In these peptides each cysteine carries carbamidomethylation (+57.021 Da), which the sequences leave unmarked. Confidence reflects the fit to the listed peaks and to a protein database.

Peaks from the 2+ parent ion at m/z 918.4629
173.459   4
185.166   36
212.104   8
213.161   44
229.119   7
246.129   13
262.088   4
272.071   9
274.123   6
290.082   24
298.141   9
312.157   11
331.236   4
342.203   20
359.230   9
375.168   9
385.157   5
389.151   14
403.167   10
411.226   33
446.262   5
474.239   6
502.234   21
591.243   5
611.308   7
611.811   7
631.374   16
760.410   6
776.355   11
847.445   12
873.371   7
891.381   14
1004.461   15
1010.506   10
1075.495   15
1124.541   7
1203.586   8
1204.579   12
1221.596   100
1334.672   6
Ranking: {"IVECIPNYSEGKDLAK": "confident"}
Molecular formula: C80H130N20O27S
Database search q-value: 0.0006
Measured neutral mass: 1834.911 Da
Peak identities:
ion	m/z
y11	1221.596
b2	213.161
a2	185.166
b4	502.234
b3	342.203
y6	631.374
y8	847.445
y11-17	1204.579
y9	1010.506
y11-18	1203.586
y11^2+ isotope	611.811
y11^2+	611.308
y10	1124.541
int. VE	229.119
y7	760.410
a4	474.239
y12	1334.672
int. CI	274.123
y4	446.262
y3	331.236

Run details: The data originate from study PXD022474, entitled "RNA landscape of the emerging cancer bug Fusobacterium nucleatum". Material from Fusobacterium nucleatum subsp. nucleatum ATCC 23726 was analysed. Sample details: strain: ATCC 23726. Protein cleavage by trypsin. Run on Orbitrap Fusion, fragmented with HCD.